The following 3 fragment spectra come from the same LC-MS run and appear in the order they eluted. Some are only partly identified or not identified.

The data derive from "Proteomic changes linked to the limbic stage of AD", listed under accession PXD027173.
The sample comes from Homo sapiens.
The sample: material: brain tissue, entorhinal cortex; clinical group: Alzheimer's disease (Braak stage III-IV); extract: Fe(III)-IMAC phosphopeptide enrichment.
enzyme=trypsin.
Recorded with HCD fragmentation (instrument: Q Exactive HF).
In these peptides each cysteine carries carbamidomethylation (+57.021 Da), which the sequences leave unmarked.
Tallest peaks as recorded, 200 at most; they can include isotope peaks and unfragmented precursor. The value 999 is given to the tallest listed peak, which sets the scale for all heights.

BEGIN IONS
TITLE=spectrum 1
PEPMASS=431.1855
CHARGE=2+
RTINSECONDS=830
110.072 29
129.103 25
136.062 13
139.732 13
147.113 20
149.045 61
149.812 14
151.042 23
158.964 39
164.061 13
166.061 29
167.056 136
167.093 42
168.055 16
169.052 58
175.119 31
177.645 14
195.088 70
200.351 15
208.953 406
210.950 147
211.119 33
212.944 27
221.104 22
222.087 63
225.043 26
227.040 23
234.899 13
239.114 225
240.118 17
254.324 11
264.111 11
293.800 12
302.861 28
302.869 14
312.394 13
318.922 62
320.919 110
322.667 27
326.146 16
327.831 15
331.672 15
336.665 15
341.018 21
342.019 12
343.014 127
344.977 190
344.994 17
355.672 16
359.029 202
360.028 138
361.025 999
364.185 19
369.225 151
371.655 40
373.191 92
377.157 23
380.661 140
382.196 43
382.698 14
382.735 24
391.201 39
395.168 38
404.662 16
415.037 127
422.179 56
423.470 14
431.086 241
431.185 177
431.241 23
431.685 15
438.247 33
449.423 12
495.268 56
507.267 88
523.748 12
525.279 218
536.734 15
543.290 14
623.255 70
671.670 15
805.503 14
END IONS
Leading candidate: THSS[+79.9663]PPR
Conf.: 98%
Peak assignments:
b2: 239.114
y5-H3PO4: 525.279
precursor^2+: 431.185
y3: 369.225
y6^2+: 380.661
y5: 623.255
precursor-H2O^2+: 422.179
precursor-H3PO4^2+: 382.196
y6-H2O^2+: 371.655
b4-H3PO4: 395.168
a2: 211.119
y4-H3PO4: 438.247
y1: 175.119
immonium H: 110.072
b2-H2O: 221.104
b2 M+1: 240.118
b3: 326.146
precursor^2+ M+1: 431.685
y6-H3PO4^2+: 331.672
precursor-H3PO4^2+ M+1: 382.698

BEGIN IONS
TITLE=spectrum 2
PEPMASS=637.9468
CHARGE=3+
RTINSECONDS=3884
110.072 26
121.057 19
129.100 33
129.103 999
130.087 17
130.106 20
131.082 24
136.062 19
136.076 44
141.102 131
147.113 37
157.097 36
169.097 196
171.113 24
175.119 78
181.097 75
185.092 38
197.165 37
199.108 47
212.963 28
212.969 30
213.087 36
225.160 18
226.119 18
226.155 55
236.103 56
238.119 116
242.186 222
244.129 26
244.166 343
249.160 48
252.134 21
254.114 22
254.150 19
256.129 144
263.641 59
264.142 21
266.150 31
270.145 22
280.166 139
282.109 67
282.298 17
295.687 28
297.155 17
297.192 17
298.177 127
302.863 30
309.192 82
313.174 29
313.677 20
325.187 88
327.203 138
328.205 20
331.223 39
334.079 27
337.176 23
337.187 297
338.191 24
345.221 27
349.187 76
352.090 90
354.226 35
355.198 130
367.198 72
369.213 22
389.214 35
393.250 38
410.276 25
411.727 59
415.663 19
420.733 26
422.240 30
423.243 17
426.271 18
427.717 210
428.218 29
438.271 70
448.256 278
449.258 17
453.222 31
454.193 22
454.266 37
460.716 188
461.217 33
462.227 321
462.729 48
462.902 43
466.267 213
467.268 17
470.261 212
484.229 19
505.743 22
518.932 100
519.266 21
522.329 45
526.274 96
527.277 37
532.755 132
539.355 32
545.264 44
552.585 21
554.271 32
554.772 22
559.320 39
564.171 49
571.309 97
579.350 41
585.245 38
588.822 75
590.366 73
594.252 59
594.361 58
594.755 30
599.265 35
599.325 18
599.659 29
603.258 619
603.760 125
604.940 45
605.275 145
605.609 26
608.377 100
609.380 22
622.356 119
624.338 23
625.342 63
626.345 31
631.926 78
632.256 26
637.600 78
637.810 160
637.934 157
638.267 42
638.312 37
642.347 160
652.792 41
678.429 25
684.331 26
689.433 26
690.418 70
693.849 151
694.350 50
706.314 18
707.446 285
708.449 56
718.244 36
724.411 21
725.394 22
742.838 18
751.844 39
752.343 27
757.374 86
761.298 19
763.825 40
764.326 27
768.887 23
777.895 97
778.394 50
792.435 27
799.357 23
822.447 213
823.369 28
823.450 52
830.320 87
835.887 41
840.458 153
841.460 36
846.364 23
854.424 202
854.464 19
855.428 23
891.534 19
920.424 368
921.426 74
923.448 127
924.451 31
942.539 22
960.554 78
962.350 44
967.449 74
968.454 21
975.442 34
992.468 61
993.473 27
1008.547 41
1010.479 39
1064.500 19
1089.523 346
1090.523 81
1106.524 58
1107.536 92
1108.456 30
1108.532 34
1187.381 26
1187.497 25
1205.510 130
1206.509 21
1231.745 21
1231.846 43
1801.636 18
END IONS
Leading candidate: [-17.0265]-QRSPTQS[+79.9663]PPADTSFSSR
Conf.: 60%
Other contenders: [-17.0265]-QRS[+79.9663]PTQSPPADTSFSSR (confidence 20%); [-17.0265]-QRSPT[+79.9663]QSPPADTSFSSR (confidence 10%)
Peak assignments under the best match:
precursor-H3PO4^3+: 605.275
y10^2+: 532.755
b7-H2O: 830.320
y1: 175.119
y3: 349.187
y9: 967.449
y6: 684.331
precursor-H3PO4^3+ M+1: 605.609
y7: 799.357
y9 M+1: 968.454
b7-H2O^2+: 415.663
y9^2+: 484.229
y10: 1064.500

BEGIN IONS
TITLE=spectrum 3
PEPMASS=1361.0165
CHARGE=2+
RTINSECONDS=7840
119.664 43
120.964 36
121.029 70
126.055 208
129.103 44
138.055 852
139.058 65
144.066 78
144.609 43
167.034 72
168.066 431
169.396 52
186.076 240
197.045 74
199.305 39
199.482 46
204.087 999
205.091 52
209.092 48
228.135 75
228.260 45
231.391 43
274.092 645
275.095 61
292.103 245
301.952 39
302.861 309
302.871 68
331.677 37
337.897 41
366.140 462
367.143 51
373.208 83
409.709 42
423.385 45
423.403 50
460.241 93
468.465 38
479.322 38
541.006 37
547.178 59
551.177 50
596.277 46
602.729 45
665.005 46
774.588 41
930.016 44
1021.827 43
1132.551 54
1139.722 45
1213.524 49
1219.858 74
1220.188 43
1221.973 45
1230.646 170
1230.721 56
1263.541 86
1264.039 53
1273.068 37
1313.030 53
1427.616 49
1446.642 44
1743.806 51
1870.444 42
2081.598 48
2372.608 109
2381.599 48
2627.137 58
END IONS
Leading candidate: SSCSEYS[+79.9663]PSIES[+79.9663]DPEGFEISPEK
Conf.: 30%
Other contenders: S[+79.9663]SCSEYSPSIES[+79.9663]DPEGFEISPEK (confidence 5%); SSCSEY[+79.9663]SPSIES[+79.9663]DPEGFEISPEK (confidence 5%); something unlisted (confidence 60%)
Peak assignments under the best match:
y4: 460.241
y3: 373.208
y10: 1132.551
b5: 551.177
y1-H2O: 129.103